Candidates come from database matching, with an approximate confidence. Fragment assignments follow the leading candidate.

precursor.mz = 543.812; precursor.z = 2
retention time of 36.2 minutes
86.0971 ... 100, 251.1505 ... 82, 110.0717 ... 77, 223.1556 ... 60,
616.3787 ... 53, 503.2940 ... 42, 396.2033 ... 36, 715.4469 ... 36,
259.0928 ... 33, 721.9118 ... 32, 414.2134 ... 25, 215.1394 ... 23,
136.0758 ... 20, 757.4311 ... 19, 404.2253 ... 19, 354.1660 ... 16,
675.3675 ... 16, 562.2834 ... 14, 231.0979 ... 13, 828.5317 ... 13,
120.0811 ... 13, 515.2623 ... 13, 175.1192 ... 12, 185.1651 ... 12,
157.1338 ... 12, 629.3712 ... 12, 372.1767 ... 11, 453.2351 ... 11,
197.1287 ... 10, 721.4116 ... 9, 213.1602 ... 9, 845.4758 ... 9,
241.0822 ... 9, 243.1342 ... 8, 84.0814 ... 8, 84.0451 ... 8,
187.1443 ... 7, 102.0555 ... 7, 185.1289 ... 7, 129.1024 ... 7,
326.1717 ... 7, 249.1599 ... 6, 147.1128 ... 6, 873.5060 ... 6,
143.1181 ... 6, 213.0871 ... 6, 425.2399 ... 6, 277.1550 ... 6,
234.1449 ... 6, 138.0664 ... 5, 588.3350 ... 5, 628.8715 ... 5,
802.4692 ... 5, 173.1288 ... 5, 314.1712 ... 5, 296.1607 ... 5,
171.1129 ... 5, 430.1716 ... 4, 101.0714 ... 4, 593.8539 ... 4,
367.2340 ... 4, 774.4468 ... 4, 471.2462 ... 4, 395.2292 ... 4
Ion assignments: 175.1192: y1 +R; 404.2253: y4 +SAA; 503.2940: y5 +V; 616.3787: y6 +I; 715.4469: y7 +V; 828.5317: y8 +I; 259.0928: b2 +EE; 372.1767: b3 +I; 471.2462: b4 +V; 241.0822: b2-H2O; 354.1660: b3-H2O; 453.2351: b4-H2O; 102.0555: a1; 231.0979: a2; 84.0451: E-H2O immonium; 86.0971: L/I immonium
First choice: EEIVIVSAAR - 99%
Mods: none; Calculated mass: 1085.6081 Da; Share of listed intensity explained: 37%; Bond coverage: 6 of 9; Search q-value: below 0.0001; Order not fixed by the main ion series: S7-A9
Likely co-fragmented peptide: EIAVLGGDVSK/2 at m/z 544.30, with 147.1128: y1; 234.1449: y2; 243.1342: b2; 314.1712: b3; 562.2834: y6; 675.3675: y7; 845.4758: y9

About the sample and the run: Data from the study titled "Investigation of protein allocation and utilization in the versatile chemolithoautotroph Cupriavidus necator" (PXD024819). The biological source of the sample is Cupriavidus necator H16. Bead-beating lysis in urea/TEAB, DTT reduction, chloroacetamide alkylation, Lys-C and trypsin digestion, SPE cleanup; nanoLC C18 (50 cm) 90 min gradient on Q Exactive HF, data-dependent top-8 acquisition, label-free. The sample: strain: H16 (DSM 428); genome: GCA_000009285.2; material: whole cells; setting: chemostat steady state; medium: minimal medium, ammonium limitation (fructose carbon source); dilution rate: 0.25 per hour. The peptides come from proteins digested with trypsin. Acquired on Q Exactive HF with HCD.